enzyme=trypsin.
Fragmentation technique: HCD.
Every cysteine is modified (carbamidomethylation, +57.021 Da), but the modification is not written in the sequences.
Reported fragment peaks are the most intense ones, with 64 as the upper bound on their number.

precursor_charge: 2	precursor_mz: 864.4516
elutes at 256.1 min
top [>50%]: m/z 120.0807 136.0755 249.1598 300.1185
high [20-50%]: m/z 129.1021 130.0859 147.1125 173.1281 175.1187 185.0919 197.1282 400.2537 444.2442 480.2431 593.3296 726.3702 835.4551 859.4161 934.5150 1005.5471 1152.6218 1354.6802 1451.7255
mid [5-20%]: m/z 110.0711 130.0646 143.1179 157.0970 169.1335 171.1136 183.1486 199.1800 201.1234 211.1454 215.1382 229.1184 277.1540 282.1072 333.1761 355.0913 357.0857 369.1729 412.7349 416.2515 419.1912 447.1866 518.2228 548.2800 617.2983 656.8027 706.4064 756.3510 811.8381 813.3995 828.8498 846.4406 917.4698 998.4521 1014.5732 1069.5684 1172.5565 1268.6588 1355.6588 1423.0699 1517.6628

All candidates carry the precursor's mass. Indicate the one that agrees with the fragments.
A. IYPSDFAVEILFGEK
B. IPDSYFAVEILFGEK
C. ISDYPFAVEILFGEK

Chosen: A (IYPSDFAVEILFGEK).

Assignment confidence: firm, 99%
Labelled peaks: 120.0807 is imm. F, 129.1021 is y1-H2O, 130.0859 is y1-NH3, 136.0755 is imm. Y, 143.1179 is int(AV-CO), 147.1125 is y1, 157.0970 is int(PS-CO), 171.1136 is int(AV), 185.0919 is int(PS), 201.1234 is int(VE-CO), 229.1184 is int(VE), 249.1598 is a2, 277.1540 is b2, 282.1072 is int(PSD-H2O), 300.1185 is int(PSD), 333.1761 is y3, 447.1866 is int(PSDF), 480.2431 is y4, 518.2228 is int(PSDFA), 593.3296 is y5, 706.4064 is y6, 726.3702 is y13^2, 835.4551 is y7, 934.5150 is y8, 1005.5471 is y9, 1152.6218 is y10, 1354.6802 is y12, 1451.7255 is y13